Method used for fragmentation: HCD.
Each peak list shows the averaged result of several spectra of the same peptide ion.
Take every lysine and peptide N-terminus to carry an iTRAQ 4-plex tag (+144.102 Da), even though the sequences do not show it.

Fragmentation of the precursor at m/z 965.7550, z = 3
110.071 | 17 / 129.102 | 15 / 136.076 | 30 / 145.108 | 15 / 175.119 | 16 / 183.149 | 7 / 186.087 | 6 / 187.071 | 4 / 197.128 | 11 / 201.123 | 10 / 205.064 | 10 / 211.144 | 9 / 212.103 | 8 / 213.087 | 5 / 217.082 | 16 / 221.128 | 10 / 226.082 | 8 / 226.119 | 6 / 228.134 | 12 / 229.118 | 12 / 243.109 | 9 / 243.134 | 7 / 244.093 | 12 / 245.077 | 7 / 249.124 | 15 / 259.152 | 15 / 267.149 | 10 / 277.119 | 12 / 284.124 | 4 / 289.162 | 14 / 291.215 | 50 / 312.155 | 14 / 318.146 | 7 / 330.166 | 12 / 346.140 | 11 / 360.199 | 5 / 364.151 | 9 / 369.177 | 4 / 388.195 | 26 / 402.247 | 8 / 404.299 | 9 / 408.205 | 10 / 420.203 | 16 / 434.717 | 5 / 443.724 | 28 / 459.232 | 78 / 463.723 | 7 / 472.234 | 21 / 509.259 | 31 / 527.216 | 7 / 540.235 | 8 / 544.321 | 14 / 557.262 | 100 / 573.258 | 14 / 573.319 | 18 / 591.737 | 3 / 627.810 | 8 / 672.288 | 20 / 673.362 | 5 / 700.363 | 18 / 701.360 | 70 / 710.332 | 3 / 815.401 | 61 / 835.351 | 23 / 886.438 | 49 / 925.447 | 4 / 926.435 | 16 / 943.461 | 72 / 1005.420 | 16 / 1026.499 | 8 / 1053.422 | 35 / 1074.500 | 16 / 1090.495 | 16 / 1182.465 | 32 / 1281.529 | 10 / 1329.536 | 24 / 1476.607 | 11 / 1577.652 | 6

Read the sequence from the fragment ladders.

With m/z 965.7550 and charge 3+, the precursor has a neutral mass of 2894.243 Da.

y series, reading in from the C-terminus, initial value water plus a proton (19.018):
y1 175.119: +156.101 = R
y2 289.162: +114.043 = N
y3 420.203: +131.041 = M
y4 557.262: +137.059 = H
y5 672.288: +115.026 = D
y6 835.351: +163.063 = Y
y8 1053.422: +218.071 = a gap consistent with A + M(+15.99), or M + S
y9 1182.465: +129.043 = E
y10 1329.536: +147.071 = F
y11 1476.607: +147.071 = F
y12 1577.652: +101.045 = T
The last y ion falls 1317.60 short of MH+, which corresponds to an unread stretch

We read the b series from the N-terminus, starting from a proton (1.007):
b1 259.152: +258.145 = N with the terminal +144.10
b2 388.195: +129.043 = E
b3 459.232: +71.037 = A
b5 701.360: +242.128 = a gap consistent with E + L/I
b6 815.401: +114.041 = N
b7 886.438: +71.037 = A
b8 943.461: +57.023 = G
b9 1090.495: +147.034 = M(+15.99)

From b 1090.495, y 1577.652 and the neutral mass: 228.11 = a gap consistent with D + L/I, or E + V, or M + P

Result: NEA<242.128>NAGM[Oxidation]<228.11>TFFE<218.071>YDHMNR, incomplete where a mass is shown.

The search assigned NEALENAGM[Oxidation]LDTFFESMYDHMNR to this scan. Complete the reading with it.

The gap of 242.128 is LE, calculated 242.127.
The gap of 228.11 is LD, calculated 228.111.
The gap of 218.071 is SM, calculated 218.073.
The whole peptide comes to 2894.243 Da, against 2894.243 measured.

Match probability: 99%
Assignments: 110.07 imm. H, 136.08 imm. Y, 145.11 tag ion, 175.12 y1, 186.09 int(NA), 201.12 int(LD-CO), 205.06 int(GM[Oxidation]), 217.08 int(DT), 221.13 int(TF-CO), 226.08 int(EN-H2O), 229.12 int(LD), 243.11 int(NAG), 243.13 int(LE), 244.09 int(EN), 249.12 int(TF), 259.15 b1, 277.12 int(FE), 289.16 y2, 312.16 int(LDT-H2O), 318.15 int(GM[Oxidation]L), 330.17 int(LDT), 346.14 int(DTF-H2O), 360.20 a2, 364.15 int(DTF), 388.20 b2, 420.20 y3, 459.23 b3, 527.22 y8²⁺, 540.24 y4-NH3, 557.26 y4, 591.74 y9²⁺, 672.29 y5, 673.36 a5, 701.36 b5, 815.40 b6, 835.35 y6, 886.44 b7, 925.45 b8-H2O, 926.44 b8-NH3, 943.46 b8, 1005.42 y16²⁺, 1026.50 b9-CH4SO, 1053.42 y8, 1090.50 b9, 1182.47 y9, 1329.54 y10, 1476.61 y11, 1577.65 y12